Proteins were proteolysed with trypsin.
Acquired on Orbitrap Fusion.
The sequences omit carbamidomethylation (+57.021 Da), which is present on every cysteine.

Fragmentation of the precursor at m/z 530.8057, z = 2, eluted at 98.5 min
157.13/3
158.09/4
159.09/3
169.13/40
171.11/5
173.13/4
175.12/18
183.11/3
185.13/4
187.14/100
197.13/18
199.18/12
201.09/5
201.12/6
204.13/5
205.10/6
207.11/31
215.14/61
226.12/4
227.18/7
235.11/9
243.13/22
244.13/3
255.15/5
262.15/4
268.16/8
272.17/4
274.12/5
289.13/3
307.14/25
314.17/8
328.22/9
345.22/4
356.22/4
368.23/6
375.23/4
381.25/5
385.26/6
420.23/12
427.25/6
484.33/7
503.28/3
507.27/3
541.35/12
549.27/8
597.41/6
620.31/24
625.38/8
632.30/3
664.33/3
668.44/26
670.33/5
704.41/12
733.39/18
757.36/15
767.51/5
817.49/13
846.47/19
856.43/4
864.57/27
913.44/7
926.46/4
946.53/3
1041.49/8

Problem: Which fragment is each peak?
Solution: y2 307.14, y3 420.23, y4 549.27, y5 620.31, y6 733.39, y7 846.47, b2 215.14, b3 328.22, y2-H2O 289.13, b2-H2O 197.13, a2 187.14, int. LA-CO 157.13, int. LA 185.13, int. LL-CO 199.18, int. AE 201.09, int. LL 227.18, int. LC 274.12, int. LAE 314.17, int. LLAE 427.25

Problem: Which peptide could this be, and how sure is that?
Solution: TLLLAELCK (confidence 0.99)
Probable second peptide in the scan: LELYGVPIR, charge 2, m/z 530.31; its peaks: y1 175.12, b2 243.13, b3 356.22, y3 385.26, y4 484.33, y5 541.35, y6 704.41, y7 817.49, y8 946.53